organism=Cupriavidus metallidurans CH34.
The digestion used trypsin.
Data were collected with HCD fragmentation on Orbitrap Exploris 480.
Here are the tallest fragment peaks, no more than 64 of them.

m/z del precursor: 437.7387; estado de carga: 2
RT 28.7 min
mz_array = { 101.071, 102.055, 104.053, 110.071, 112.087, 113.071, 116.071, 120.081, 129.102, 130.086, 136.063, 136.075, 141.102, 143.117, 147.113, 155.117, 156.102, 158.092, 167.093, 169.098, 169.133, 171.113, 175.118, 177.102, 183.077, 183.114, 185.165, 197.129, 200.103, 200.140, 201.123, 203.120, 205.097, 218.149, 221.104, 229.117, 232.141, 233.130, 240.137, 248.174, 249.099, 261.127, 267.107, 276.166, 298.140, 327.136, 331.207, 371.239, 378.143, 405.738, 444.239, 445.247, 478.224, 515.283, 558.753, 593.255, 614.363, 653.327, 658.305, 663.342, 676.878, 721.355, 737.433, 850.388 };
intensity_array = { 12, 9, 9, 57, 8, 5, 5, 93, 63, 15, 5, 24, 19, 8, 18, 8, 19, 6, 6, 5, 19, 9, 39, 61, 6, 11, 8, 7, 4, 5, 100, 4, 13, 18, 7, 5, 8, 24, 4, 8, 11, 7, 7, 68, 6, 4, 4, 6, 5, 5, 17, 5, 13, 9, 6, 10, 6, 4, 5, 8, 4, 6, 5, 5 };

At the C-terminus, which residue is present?
Lysine, i.e. K.

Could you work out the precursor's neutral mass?
From (m/z − 1.00728) × 2 we get 873.463 Da.

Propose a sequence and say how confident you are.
{"M[Oxidation]LVAPEAK": 0.99}

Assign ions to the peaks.
147.113 -> y1, 218.149 -> y2, 444.239 -> y4, 515.283 -> y5, 261.127 -> b2, 129.102 -> y1-H2O, 130.086 -> y1-NH3, 200.140 -> y2-H2O, 201.123 -> y2-NH3, 197.129 -> b2-CH4SO, 233.130 -> a2, 405.738 -> p-CH4SO^2+, 298.140 -> internal APE, 102.055 -> imm(E), 104.053 -> imm(M)